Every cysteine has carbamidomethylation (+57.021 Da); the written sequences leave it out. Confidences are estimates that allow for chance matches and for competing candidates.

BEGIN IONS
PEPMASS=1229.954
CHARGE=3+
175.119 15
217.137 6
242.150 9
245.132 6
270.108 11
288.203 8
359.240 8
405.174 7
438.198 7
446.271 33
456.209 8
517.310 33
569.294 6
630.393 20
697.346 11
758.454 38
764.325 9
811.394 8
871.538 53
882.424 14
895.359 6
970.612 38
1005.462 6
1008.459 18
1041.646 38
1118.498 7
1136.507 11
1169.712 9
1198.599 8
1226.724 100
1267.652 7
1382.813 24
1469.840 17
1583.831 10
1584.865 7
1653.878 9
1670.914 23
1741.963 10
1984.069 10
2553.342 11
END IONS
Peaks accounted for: 175.12 = y1; 288.20 = y2; 359.24 = y3; 446.27 = y4; 517.31 = y5; 630.39 = y6; 758.45 = y7; 871.54 = y8; 970.61 = y9; 1041.65 = y10; 1169.71 = y11; 1226.72 = y12; 1382.81 = y14; 1469.84 = y15; 1670.91 = y17; 1741.96 = y18; 1984.07 = y20; 245.13 = b2; 895.36 = b7; 1008.46 = b8; 1136.51 = b9; 1653.88 = y17-NH3; 1267.65 = y26-H2O²⁺; 1118.50 = b9-H2O; 217.14 = a2; 242.15 = internal-QL; 270.11 = internal-PGD; 405.17 = internal-FEQ; 456.21 = internal-PGDSV; 569.29 = internal-PGDSVI
Peptide: MLMDFEQLQPGDSVIQNASNSGVGQAVIQIASALR
Est. probability: 99%
Mods: none
Share of listed intensity explained: 87%
Cleavages seen: 21 of 34
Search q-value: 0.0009
From protein: Enoyl-[acyl-carrier-protein] reductase, mitochondrial (Mecr, G3H1X7)
Species: Cricetulus griseus
Measured neutral mass: 3686.840 Da

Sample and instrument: Source organism: Cricetulus griseus. Enzyme: trypsin. Acquisition was done on Q Exactive HF. These are deconvoluted peaks, so an ion of higher charge, the precursor included, can appear at its 1+ m/z.